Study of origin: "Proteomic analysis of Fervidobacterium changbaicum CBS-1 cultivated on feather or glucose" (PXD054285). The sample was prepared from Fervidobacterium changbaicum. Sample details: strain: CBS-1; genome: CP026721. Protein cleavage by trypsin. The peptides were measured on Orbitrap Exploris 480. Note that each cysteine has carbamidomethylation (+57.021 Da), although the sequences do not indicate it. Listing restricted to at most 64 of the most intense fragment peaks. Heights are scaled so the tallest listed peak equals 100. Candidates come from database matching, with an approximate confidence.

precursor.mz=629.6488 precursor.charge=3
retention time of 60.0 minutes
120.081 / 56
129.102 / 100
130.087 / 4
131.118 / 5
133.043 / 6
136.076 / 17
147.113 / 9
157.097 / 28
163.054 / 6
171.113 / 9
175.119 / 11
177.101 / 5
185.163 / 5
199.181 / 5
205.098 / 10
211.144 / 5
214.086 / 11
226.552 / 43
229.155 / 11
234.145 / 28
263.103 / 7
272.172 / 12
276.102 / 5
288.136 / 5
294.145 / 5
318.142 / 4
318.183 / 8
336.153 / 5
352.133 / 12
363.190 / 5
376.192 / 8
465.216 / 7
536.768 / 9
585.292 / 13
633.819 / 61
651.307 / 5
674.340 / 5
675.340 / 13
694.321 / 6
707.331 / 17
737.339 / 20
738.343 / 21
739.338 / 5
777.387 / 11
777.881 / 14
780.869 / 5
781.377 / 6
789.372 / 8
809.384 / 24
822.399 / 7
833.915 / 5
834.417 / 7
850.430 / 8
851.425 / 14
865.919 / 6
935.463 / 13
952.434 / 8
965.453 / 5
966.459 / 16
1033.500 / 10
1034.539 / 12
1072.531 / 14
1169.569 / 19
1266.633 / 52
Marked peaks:
y1 +K	147.113
y2 +S	234.145
y3 +E	363.190
y6 +TTE	694.321
y7 +Q	822.399
y8 +L	935.463
y9 +H	1072.531
y9^2+	536.768
y10 +P	1169.569
y10^2+	585.292
y11 +P	1266.633
y11^2+	633.819
y12^2+ +M[Oxidation]	707.331
y13^2+ +F	780.869
y14^2+ +G	809.384
y15^2+ +I	865.919
b2 +GV	157.097
y1-NH3	130.087
y5-H2O^2+	288.136
y12-CH4SO^2+	675.340
y14-CH4SO^2+	777.387
a2	129.102
int. IG	171.113
int. GF-CO	177.101
int. GF	205.098
int. IGF	318.183
int. GFM[Oxidation]	352.133
int. IGFM[Oxidation]	465.216
immonium F	120.081
y14-CH4SO^2+ isotope	777.881
y13^2+ isotope	781.377
Proposed sequence: GVIGFM[Oxidation]PPHLQTTEESK
ID confidence: 99%
Modifications: oxidation on M6
Formula: C83H131N21O27S
Calculated monoisotopic mass: 1885.9244 Da
Precursor mass error: +0.1 ppm
Bonds covered: 13 of 16
Source protein: M42 family peptidase (CBS1_04255, A0ABX5QRF8)
Protein positions: 115-131
Neutral mass: 1885.925 Da
Order not shown by the fragments: G1-V2, T12-E14